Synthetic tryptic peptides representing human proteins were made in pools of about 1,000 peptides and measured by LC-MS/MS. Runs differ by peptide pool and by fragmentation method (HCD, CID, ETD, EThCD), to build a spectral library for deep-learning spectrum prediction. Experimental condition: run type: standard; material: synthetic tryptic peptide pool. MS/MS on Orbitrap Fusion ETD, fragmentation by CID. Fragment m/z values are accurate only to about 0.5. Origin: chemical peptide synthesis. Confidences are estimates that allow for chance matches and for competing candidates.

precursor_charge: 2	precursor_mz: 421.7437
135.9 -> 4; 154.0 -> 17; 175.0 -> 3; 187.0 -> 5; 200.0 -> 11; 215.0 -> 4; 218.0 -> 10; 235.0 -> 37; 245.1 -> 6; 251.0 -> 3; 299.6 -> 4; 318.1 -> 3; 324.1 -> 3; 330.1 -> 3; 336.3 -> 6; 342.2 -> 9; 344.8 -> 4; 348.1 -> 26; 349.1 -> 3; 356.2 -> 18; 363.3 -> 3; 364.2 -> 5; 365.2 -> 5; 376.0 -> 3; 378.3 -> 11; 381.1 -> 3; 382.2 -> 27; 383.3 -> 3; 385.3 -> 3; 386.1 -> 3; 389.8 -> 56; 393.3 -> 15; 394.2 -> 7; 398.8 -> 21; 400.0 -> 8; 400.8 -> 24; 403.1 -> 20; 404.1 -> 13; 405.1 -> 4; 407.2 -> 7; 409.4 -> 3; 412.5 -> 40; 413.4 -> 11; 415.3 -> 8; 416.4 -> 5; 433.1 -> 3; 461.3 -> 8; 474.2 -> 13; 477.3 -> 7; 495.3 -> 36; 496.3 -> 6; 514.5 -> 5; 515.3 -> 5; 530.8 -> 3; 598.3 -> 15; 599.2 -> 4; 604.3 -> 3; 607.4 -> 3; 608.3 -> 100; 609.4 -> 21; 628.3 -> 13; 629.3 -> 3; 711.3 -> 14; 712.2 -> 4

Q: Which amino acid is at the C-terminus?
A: It is leucine or isoleucine (L/I).

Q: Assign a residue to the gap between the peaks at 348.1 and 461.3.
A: With a residue mass of 113.1, leucine or isoleucine (L/I) matches the gap of 113.2.

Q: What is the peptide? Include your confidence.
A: SM[Oxidation]ILHLL
ID confidence: firm, 98%
Not ruled out: none

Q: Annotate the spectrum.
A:
608.3: y5
412.5: p-H2O^2
235.0: b2
495.3: y4
382.2: y3
348.1: b3
609.4: y5 M+1
356.2: b6^2
598.3: b5
711.3: b6
378.3: y6^2
218.0: b2-NH3
461.3: b4
477.3: y4-H2O
245.1: y2
496.3: y4 M+1
364.2: y3-H2O
599.2: b5 M+1
712.2: b6 M+1
330.1: b3-H2O
383.3: y3 M+1

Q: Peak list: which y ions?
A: y2, y3, y4, y5 and y6.

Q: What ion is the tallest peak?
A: The identity of the m/z 608.3 peak is y5: the last 5 residues (ILHLL), charge 1+.

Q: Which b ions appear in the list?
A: b2, b3, b4, b5 and b6.